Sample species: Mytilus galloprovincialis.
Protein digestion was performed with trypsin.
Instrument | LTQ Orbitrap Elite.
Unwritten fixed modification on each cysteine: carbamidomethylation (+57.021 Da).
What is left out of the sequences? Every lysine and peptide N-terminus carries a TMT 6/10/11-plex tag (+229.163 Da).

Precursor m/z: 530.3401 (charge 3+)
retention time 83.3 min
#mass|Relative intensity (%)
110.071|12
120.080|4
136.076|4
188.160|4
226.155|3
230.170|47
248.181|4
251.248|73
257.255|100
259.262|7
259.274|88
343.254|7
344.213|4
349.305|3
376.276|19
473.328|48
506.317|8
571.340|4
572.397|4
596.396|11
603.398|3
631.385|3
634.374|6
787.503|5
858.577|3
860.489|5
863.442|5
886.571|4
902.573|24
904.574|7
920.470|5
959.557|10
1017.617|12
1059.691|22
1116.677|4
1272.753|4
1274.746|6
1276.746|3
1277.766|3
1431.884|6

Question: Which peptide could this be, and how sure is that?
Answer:
1) AKEVMVPK (99%)

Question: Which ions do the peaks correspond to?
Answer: 230.170 -> tag ion, 376.276 -> y1, 473.328 -> y2, 572.397 -> y3, 787.503 -> b3, 858.577 -> a4, 886.571 -> b4, 1017.617 -> b5, 1116.677 -> b6

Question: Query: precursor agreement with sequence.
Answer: -0.4 ppm, based on a calculated m/z of 530.3403.

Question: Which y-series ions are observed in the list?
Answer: y1, y2 and y3.

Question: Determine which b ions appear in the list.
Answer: b3, b4, b5 and b6.